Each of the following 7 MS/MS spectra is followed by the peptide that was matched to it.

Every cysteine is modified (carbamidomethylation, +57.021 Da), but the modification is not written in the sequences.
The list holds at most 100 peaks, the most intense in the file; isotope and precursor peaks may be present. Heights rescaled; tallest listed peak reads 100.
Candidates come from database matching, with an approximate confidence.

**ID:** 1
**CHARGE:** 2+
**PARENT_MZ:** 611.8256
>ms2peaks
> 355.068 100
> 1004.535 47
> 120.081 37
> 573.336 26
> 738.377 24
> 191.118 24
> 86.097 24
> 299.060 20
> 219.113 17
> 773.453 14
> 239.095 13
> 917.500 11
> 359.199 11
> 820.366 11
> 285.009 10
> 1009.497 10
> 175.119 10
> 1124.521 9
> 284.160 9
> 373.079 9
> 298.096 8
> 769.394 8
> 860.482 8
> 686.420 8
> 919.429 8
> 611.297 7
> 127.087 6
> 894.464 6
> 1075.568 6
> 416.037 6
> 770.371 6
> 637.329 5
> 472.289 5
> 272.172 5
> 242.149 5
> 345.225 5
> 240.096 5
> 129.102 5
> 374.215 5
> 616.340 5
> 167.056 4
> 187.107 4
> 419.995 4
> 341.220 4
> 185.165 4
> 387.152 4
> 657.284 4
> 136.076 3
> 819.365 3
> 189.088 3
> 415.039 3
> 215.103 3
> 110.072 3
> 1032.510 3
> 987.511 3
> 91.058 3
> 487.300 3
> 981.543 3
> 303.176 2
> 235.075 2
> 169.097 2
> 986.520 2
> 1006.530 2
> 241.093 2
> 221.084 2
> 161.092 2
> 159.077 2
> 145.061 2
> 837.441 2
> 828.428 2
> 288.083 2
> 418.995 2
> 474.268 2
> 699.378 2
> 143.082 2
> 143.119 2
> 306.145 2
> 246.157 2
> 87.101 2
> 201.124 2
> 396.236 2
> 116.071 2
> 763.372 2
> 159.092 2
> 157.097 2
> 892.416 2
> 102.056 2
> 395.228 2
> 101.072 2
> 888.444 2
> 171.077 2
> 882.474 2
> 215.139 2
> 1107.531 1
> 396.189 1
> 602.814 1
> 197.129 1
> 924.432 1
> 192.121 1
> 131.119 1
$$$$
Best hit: FASGSSITLSPR (99%)
Elemental formula: C53H87N15O18 | Order not fixed by the main ion series: L9-S10
Interpreted peaks: y10 = 1004.535, immonium F = 120.081, y5 = 573.336, a2 = 191.118, immonium L/I = 86.097, b2 = 219.113, y7 = 773.453, y9 = 917.500, y1 = 175.119, y8 = 860.482, y6 = 686.420, y11 = 1075.568, y4 = 472.289, y2 = 272.172, y10-NH3 = 987.511, y10-H2O = 986.520, b3 = 306.145, immonium L/I 13C = 87.101, p-H2O++ = 602.814, a2 13C = 192.121

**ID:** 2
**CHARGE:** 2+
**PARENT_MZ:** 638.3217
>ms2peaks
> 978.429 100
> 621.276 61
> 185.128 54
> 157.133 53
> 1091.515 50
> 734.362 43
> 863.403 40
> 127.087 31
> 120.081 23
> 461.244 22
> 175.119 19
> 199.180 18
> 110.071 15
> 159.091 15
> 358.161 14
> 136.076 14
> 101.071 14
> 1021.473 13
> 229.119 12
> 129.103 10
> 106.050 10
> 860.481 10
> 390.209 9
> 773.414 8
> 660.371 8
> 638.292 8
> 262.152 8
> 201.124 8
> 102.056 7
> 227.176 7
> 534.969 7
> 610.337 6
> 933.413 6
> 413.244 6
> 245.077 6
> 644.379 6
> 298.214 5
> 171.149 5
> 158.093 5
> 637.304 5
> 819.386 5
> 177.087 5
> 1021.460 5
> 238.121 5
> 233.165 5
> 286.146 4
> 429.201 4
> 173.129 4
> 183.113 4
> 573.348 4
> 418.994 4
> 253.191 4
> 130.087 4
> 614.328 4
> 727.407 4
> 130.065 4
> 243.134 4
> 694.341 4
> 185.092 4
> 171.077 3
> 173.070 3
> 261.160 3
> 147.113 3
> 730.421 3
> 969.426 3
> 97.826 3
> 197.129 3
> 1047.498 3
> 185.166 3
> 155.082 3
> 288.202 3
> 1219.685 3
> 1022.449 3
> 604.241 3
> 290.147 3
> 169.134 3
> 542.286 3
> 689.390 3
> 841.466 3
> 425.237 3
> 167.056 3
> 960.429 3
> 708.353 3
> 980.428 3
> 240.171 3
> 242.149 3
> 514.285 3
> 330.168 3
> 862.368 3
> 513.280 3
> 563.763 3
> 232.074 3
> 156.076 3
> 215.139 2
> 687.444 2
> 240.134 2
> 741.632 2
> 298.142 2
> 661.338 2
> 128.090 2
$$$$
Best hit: ALLDELCAQSR (99%)
Elemental formula: C52H90N16O19S | Order not fixed by the main ion series: A1-L2
Interpreted peaks: y8 = 978.429, y5 = 621.276, b2 = 185.128, a2 = 157.133, y9 = 1091.515, y6 = 734.362, y7 = 863.403, y4 = 461.244, y1 = 175.119, internal-LL-CO = 199.180, internal-LDE = 358.161, immonium Q = 101.071, internal-LD = 229.119, y3 = 390.209, y2 = 262.152, internal-LD-CO = 201.124, immonium E = 102.056, internal-LL = 227.176, b4 = 413.244, internal-DE = 245.077, b3 = 298.214, y1-NH3 = 158.093, internal-EL = 243.134, b5 = 542.286, y8-H2O = 960.429, a5 = 514.285, internal-CA = 232.074, internal-EL-CO = 215.139

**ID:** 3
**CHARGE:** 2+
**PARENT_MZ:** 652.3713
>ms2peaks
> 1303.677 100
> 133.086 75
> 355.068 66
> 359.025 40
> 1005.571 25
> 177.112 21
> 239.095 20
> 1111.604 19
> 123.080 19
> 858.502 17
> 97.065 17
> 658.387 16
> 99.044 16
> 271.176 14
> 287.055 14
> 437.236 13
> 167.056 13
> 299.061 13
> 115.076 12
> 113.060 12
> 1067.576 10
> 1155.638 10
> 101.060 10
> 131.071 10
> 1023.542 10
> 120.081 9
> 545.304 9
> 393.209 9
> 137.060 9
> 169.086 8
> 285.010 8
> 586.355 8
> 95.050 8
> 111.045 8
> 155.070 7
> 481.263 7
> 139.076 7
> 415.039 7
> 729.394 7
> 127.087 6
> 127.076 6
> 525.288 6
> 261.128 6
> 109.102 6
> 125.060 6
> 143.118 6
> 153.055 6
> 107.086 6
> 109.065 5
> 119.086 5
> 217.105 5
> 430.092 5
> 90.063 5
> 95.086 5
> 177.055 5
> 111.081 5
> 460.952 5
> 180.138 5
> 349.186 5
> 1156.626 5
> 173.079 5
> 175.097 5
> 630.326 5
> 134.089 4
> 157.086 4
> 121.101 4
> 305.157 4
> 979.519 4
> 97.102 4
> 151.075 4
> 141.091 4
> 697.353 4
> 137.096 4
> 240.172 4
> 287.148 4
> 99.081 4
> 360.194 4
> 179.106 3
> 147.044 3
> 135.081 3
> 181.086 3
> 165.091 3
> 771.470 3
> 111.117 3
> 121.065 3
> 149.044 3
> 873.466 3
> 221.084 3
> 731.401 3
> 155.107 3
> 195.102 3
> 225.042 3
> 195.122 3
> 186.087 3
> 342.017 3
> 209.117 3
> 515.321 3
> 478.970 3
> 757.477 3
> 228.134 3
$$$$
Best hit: AGGIFSILGELAR (90%)
Elemental formula: C59H98N16O17 | Order not fixed by the main ion series: A1-G3, G9-R13
Interpreted peaks: y9 = 1005.571, b12-H2O = 1111.604, y8 = 858.502, y6 = 658.387, immonium F = 120.081, y5 = 545.304, y7 = 771.470, b3 = 186.087

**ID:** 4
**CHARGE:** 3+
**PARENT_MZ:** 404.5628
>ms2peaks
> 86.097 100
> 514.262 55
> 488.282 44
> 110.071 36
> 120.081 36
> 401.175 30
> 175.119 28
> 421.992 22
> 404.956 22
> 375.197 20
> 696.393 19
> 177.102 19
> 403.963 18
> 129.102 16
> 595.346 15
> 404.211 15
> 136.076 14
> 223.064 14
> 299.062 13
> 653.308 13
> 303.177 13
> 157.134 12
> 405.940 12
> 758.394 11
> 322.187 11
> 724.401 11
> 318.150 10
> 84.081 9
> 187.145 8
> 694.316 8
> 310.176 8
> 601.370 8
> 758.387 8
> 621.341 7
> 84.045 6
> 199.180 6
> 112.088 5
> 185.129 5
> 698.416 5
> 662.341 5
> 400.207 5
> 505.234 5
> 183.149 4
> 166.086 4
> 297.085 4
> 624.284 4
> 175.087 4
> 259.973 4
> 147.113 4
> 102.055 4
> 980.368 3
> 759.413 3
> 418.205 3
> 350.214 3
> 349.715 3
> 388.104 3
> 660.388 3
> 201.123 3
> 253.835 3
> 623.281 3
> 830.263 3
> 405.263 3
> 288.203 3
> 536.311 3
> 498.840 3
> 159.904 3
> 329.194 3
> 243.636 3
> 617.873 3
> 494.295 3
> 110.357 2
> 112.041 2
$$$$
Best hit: REDIPLLAER (99%)
Elemental formula: C52H90N16O17 | Order not fixed by the main ion series: R1-D3, A8-E9
Interpreted peaks: immonium L/I = 86.097, b4 = 514.262, y4 = 488.282, b3 = 401.175, y1 = 175.119, y3 = 375.197, internal-LA-CO = 157.134, b6 = 724.401, y5 = 601.370, immonium E-H2O = 84.045, immonium R-NH3 = 112.088, internal-LA = 185.129, y6 = 698.416, immonium E = 102.055, y6++ = 349.715

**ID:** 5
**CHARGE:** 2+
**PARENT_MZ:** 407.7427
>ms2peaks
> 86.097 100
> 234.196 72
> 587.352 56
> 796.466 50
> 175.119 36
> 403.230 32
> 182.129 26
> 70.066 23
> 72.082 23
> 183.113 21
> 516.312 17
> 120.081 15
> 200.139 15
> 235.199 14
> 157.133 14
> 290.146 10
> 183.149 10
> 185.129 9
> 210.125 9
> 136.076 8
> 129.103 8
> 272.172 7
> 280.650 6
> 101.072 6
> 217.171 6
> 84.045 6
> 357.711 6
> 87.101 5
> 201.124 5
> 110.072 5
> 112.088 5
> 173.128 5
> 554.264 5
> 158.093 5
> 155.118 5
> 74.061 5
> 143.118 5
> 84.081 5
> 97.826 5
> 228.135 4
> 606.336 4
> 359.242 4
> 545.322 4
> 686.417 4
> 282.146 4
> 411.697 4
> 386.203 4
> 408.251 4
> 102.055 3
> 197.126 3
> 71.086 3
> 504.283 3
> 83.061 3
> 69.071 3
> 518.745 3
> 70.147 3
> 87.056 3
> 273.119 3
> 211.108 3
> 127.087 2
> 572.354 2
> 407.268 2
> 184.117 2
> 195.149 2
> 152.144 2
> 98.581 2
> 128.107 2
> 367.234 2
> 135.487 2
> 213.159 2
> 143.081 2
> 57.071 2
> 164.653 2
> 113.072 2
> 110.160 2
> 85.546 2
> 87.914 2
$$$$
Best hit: QVALLDR (99%)
Elemental formula: C35H63N11O11 | Order not fixed by the main ion series: none
Interpreted peaks: immonium L/I = 86.097, y5 = 587.352, y1 = 175.119, y3 = 403.230, immonium V = 72.082, y4 = 516.312, a2 = 200.139, internal-AL-CO = 157.133, y2 = 290.146, internal-AL = 185.129, b2-H2O = 210.125, a1 = 101.072, immonium Q-NH3 = 84.045, immonium L/I 13C = 87.101, immonium R-NH3 = 112.088, y1-NH3 = 158.093, b2 = 228.135, y6 = 686.417, b3-NH3 = 282.146, y3-NH3 = 386.203, y2-NH3 = 273.119, b2-NH3 = 211.108

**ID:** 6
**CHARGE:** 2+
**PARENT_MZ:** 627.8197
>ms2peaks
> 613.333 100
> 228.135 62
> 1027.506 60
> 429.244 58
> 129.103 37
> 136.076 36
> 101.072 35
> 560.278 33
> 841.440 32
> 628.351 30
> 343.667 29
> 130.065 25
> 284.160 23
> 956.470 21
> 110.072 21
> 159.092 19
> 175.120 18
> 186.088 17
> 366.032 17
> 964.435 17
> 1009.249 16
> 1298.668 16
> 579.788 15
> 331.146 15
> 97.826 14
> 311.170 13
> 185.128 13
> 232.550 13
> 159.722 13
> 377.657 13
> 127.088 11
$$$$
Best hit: INADDLPSPGQK (90%)
Elemental formula: C53H87N15O20 | Order not fixed by the main ion series: I1-N2, D5-L6, P7-S8, P9-K12
Interpreted peaks: y6 = 613.333, b2 = 228.135, y10 = 1027.506, y4 = 429.244, y1-H2O = 129.103, immonium Q = 101.072, y8 = 841.440, y9 = 956.470, internal-NA = 186.088

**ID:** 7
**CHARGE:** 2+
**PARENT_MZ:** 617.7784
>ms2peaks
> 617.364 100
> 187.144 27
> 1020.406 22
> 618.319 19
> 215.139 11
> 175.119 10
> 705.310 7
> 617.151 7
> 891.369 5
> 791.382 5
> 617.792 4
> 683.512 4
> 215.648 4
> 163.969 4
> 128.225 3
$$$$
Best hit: TLEADCNQQR (90%)
Elemental formula: C47H79N17O20S | Order not fixed by the main ion series: T1-L2, A4-D5, C6-Q9
Interpreted peaks: a2 = 187.144, y8 = 1020.406, b2 = 215.139, y1 = 175.119, y5 = 705.310, y7 = 891.369

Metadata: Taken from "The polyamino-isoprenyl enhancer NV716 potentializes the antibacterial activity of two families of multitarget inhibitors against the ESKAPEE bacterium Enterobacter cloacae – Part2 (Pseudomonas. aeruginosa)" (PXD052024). Species: Pseudomonas aeruginosa BWHPSA046. Proteolysis: trypsin. Data were collected on Q Exactive Plus. Peaks come from MaxQuant's processed lists, in which most multiply charged fragments are given as 1+.